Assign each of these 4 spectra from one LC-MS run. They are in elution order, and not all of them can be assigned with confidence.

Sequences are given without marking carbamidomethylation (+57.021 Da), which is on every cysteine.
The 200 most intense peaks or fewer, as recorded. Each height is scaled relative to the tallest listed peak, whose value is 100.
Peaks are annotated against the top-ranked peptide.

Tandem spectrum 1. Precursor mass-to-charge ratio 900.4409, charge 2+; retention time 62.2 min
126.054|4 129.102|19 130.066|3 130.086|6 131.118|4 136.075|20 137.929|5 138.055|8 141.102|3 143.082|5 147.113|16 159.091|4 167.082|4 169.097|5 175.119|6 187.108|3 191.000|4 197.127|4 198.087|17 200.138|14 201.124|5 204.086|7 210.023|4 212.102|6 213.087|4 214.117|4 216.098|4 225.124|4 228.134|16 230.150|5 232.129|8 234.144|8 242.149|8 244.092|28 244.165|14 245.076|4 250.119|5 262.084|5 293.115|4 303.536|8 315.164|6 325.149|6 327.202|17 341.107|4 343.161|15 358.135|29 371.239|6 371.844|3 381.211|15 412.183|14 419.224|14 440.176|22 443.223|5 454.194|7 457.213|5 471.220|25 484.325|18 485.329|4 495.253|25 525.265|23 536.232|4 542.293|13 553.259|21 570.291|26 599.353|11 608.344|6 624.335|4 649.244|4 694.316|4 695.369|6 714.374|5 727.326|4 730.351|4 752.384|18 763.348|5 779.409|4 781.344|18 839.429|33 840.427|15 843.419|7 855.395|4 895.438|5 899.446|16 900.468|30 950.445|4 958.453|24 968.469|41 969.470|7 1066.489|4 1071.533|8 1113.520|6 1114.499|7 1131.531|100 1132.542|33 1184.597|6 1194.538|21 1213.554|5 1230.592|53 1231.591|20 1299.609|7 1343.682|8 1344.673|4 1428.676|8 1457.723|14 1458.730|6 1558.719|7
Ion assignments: y1+ +K (147.11), y2+ +S (234.14), y3+ +F (381.21), y4+ +N (495.25), y5+ +L (608.34), y6+ +S (695.37), y7+ +G (752.38), y8+ +S (839.43), y9+ +E (968.47), y10+ +Y (1131.53), y11+ +V (1230.59), y12+ +L (1343.68), y13+ +N (1457.72), b3+ +VN[+0.9840]Q (343.16), b4+ +N (457.21), b5+ +L (570.29), y1-H2O+ (129.10), y1-NH3+ (130.09), y9-H2O+ (950.45), y10-H2O+ (1113.52), y10-NH3+ (1114.50), y11-NH3+ (1213.55), b3-H2O+ (325.15), b4-NH3+ (440.18), b5-NH3+ (553.26), a2+ (187.11), a3+ (315.16), a5+ (542.29), int. NL-CO (200.14), int. SL (201.12), int. N[+0.9840]Q-CO (216.10), int. NL (228.13), int. N[+0.9840]Q (244.09), int. YE (293.12), int. NLV (327.20), int. N[+0.9840]QN (358.14), int. N[+0.9840]QNL (471.22), immonium Y (136.08), y8+ isotope (840.43), y9+ isotope (969.47), y10+ isotope (1132.54), y11+ isotope (1231.59), y13+ isotope (1458.73)
Plausible peptides:
#1 VN[+0.9840]QNLVYESGSLNFSK [0.85]
#2 VNQ[+0.9840]NLVYESGSLNFSK [0.15]
Calculated mass: 1798.8737 Da
Bond coverage: 13 of 15
Order taken from the database: V1-Q3

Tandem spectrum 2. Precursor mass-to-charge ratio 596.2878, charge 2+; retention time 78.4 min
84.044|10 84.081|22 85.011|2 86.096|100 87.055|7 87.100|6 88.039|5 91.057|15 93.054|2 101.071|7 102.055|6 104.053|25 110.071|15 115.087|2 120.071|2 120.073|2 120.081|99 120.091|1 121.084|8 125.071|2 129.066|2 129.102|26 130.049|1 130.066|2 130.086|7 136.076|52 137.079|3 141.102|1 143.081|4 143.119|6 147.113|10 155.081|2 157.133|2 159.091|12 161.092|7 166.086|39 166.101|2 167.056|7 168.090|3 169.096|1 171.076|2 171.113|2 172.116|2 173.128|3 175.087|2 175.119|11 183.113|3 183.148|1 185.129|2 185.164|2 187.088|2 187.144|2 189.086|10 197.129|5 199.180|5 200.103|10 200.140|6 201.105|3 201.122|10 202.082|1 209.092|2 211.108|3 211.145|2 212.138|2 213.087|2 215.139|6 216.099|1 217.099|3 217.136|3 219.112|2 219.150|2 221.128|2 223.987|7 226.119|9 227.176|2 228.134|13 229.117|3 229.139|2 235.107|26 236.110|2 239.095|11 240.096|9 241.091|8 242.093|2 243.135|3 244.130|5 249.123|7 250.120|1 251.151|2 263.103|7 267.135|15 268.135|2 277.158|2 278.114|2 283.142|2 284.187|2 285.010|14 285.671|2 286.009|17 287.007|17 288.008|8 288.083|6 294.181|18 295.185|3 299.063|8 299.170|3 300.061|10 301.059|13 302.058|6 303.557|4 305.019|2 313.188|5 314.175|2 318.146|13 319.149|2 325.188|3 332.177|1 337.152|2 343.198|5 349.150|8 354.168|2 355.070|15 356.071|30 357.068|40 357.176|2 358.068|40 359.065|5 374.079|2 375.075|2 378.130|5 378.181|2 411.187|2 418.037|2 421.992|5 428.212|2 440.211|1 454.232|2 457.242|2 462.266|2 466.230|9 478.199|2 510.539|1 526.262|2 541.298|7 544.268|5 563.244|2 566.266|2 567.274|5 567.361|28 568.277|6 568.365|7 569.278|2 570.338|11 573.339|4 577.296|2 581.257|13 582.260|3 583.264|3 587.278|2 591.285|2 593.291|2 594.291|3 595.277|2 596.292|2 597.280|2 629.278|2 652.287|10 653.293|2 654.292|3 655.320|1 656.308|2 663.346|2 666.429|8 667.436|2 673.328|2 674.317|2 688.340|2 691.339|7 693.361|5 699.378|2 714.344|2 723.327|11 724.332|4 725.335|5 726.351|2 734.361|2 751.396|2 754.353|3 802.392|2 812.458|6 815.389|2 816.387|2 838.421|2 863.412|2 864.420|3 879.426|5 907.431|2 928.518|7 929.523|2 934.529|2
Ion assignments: y1+ +F (166.09), y2+ +T (267.14), y3+ +S (354.17), b2+ +DK (244.13), b3+ +V (343.20), b4+ +N (457.24), b5+ +S (544.27), b6+ +F (691.34), y2-H2O+ (249.12), b2-H2O+ (226.12), b3-H2O+ (325.19), b4-NH3+ (440.21), b5-H2O+ (526.26), b6-H2O+ (673.33), b6-NH3+ (674.32), b8-H2O+ (907.43), a1+ (88.04), a6+ (663.35), precursor-H2O++ (587.28), precursor++ (596.29), immonium K-NH3 (84.08), immonium N (87.06), immonium F (120.08), immonium F isotope (121.08)
Plausible peptides:
#1 DKVNSFFSTF [0.75]

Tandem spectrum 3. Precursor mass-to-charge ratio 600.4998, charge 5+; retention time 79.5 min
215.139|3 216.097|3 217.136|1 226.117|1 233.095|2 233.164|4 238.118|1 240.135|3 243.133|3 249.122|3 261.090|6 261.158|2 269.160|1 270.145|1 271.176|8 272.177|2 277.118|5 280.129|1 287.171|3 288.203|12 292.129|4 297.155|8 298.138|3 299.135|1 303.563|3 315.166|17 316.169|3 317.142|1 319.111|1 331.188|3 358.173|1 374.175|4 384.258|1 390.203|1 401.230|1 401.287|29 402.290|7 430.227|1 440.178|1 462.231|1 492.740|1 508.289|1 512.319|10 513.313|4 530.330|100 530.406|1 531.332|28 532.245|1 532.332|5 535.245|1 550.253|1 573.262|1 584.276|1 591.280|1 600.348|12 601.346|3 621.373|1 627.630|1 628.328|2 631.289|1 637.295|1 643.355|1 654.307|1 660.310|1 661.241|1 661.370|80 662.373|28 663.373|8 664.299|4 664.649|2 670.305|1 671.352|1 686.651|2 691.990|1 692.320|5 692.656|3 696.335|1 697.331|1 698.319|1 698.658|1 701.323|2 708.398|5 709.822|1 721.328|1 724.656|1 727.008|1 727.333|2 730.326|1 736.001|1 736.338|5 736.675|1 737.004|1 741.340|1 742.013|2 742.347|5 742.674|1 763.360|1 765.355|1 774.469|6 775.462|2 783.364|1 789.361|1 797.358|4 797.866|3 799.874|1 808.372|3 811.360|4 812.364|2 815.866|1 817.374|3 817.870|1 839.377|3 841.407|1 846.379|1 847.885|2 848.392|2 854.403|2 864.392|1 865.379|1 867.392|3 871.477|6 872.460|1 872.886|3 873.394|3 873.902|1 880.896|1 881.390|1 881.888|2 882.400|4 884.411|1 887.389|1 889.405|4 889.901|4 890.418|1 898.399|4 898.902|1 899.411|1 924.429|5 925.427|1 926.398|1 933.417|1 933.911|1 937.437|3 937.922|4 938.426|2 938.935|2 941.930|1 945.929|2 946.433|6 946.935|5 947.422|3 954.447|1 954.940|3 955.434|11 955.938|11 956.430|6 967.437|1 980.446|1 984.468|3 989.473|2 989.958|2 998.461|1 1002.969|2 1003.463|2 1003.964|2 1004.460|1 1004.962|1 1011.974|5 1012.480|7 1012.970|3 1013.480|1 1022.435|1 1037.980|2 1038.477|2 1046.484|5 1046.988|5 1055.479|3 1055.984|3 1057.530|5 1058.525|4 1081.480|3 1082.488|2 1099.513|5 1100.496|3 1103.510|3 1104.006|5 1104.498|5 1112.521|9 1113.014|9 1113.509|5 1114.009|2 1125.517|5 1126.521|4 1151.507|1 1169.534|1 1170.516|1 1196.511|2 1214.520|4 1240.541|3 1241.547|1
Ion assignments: y2+ +LR (288.20), y3+ +I (401.29), y4+ +E (530.33), y5+ +M (661.37), y5++ (331.19), b3+ +NSL (315.17), b4+ +F (462.23), b5+ +E (591.28), b7+ +YQ (882.40), b9+ +KN[+0.9840] (1125.52), y2-NH3+ (271.18), y3-NH3+ (384.26), y4-H2O+ (512.32), y5-H2O+ (643.36), y7-NH3+ (871.48), b3-H2O+ (297.16), b3-NH3+ (298.14), b5-H2O+ (573.26), b7-H2O+ (864.39), b7-NH3+ (865.38), b18-NH3++ (1046.48), b19-NH3++ (1103.51), a3+ (287.17), a7+ (854.40), int. LT (215.14), int. TN (216.10), int. ME-CO (233.10), int. LF-CO (233.16), int. EI (243.13), int. FE-CO (249.12), int. ME (261.09), int. LF (261.16), int. FE (277.12), int. YQ (292.13), int. KN[+0.9840]N (358.17), int. IME (374.18), int. LFE (390.20), int. LTTN (430.23), int. FEY (440.18), y2-NH3+ isotope (272.18), b3+ isotope (316.17), y3+ isotope (402.29), y4+ isotope (531.33), y4+ 2nd isotope (532.33), y5+ isotope (662.37), y5+ 2nd isotope (663.37), b18-NH3++ isotope (1046.99), b19-NH3++ isotope (1104.01), b9+ isotope (1126.52)
Plausible peptides:
#1 NSLFEYQKN[+0.9840]NKDSHSLTTNIMEILR picked at isotope +2 [0.50]
#2 NSLFEYQKNN[+0.9840]KDSHSLTTNIMEILR picked at isotope +2 [0.20]
#3 NSLFEYQKNNKDSHSLTTN[+0.9840]IMEILR picked at isotope +2 [0.15]

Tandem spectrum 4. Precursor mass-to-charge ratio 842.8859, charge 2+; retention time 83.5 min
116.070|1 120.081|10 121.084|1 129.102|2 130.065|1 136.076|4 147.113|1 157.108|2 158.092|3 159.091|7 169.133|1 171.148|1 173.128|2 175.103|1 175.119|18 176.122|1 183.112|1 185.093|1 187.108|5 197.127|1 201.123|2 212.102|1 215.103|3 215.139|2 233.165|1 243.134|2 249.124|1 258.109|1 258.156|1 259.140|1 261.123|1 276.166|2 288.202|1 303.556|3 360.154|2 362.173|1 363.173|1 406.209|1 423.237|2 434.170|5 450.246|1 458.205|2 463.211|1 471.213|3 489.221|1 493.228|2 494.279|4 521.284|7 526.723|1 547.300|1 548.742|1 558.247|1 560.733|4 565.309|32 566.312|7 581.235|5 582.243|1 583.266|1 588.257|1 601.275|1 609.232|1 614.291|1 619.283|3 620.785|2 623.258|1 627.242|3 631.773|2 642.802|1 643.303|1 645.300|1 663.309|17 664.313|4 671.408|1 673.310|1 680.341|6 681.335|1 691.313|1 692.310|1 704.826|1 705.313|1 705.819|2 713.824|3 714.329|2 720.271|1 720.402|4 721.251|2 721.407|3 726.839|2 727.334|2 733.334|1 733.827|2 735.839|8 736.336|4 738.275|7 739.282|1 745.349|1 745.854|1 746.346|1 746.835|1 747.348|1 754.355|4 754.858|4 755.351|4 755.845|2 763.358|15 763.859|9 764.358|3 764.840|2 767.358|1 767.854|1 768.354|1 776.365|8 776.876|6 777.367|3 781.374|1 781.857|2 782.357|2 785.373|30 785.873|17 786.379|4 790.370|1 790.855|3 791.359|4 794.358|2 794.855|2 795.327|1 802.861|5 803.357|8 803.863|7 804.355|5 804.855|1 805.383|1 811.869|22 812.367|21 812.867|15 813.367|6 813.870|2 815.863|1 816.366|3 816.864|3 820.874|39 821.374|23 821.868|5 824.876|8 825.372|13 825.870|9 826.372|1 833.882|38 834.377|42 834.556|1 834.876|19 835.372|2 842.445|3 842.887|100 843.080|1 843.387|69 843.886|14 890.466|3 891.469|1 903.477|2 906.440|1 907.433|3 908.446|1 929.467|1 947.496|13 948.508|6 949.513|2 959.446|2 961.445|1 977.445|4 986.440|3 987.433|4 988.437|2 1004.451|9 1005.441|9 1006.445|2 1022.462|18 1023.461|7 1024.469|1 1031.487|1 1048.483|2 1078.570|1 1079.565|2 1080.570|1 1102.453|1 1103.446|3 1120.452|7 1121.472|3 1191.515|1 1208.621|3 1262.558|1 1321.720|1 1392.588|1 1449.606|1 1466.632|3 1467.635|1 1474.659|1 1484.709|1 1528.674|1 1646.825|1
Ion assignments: y1+ +R (175.12), y2+ +T (276.17), y3+ +F (423.24), y4+ +A (494.28), y5+ +A (565.31), y6+ +D (680.34), y8+ +PI (890.47), y9+ +G (947.50), y11++ +IE[+37.9469] (614.29), y12++ +G (642.80), y13++ +W (735.84), y14++ +V (785.37), b2+ +DV (215.10), b4+ +WG (458.21), b6+ +IE[+37.9469] (738.28), b9+ +GPI (1005.44), b10+ +D (1120.45), b11+ +A (1191.52), y1-H2O+ (157.11), y1-NH3+ (158.09), y2-H2O+ (258.16), y2-NH3+ (259.14), y3-NH3+ (406.21), y5-H2O+ (547.30), y6-NH3+ (663.31), y10-H2O++ (548.74), y13-H2O++ (726.84), y13-NH3++ (727.33), y14-H2O++ (776.37), b6-H2O+ (720.27), b9-H2O+ (987.43), b10-H2O+ (1102.45), a2+ (187.11), a9+ (977.45), precursor-H2O++ (833.88), precursor-NH3++ (834.38), precursor++ (842.89), int. FT (249.12), int. DAA (258.11), immonium F (120.08), immonium W (159.09), immonium F isotope (121.08), y1+ isotope (176.12), y5+ isotope (566.31), y12++ isotope (643.30), y6-NH3+ isotope (664.31), y13++ isotope (736.34), b6+ isotope (739.28), y14++ isotope (785.87), y14++ 2nd isotope (786.38), precursor-NH3++ isotope (834.88), precursor-NH3++ 2nd isotope (835.37), precursor++ isotope (843.39), precursor++ 2nd isotope (843.89), y8+ isotope (891.47), y9+ isotope (948.51), y9+ 2nd isotope (949.51), b9-H2O+ isotope (988.44), b9+ isotope (1006.45)
Plausible peptides:
#1 DVWGIEGPIDAAFTR + a calcium ion in place of two protons (+37.947 Da) (site open) [0.90]

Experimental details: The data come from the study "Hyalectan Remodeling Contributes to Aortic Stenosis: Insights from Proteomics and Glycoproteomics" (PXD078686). The material is from Homo sapiens. Conditions of this sample: material: aortic valve leaflet; extract: 4 M guanidine hydrochloride extract (core matrisome), deglycosylated. Cleavage enzyme: trypsin. Instrument = Q Exactive HF; fragmentation = HCD.